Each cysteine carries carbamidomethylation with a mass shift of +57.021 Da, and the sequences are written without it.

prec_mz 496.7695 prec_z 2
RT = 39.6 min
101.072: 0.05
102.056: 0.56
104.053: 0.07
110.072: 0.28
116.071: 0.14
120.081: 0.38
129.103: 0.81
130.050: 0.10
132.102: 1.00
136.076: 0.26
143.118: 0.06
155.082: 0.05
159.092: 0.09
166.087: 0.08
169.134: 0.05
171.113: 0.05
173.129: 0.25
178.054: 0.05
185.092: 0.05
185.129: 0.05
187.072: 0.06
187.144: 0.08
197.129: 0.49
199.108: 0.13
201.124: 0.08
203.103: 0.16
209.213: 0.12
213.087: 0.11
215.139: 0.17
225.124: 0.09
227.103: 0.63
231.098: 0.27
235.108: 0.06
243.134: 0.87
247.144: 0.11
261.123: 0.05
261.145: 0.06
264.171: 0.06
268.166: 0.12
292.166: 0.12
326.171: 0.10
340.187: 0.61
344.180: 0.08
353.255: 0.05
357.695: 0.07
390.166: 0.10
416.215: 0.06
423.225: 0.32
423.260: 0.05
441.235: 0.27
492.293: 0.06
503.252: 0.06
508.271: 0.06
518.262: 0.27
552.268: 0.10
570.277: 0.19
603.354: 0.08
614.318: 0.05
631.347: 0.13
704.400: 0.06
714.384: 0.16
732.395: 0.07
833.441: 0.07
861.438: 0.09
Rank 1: KYPELTEL
Estimated confidence: confident
Other possibilities: none close
Mods: none | Theoretical neutral mass: 991.5226 Da | Precursor error: +1.8 ppm | Explained intensity: 46% | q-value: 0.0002 | Order taken from the database: K1-Y2, P3-E4
Peak annotations: y1 = 132.102 | y2 = 261.145 | b2 = 292.166 | b4 = 518.262 | b5 = 631.347 | b6 = 732.395 | b7 = 861.438 | y2-H2O = 243.134 | y3-H2O = 344.180 | b5-NH3 = 614.318 | b6-H2O = 714.384 | b6-H2O 2+ = 357.695 | a2 = 264.171 | a5 = 603.354 | a6 = 704.400 | a7 = 833.441 | internal PEL = 340.187 | internal YPE = 390.166 | internal PELT = 441.235 | internal YPEL = 503.252 | internal PELTE = 570.277 | imm. E = 102.056 | imm. Y = 136.076

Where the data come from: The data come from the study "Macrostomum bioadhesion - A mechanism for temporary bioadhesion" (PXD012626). The origin of the sample is Macrostomum lignano. Conditions of this sample: strain: DV1; material: tail tissue; extract: deglycosylated. Enzyme: Lys-N. Spectra from Q Exactive, fragmentation method HCD.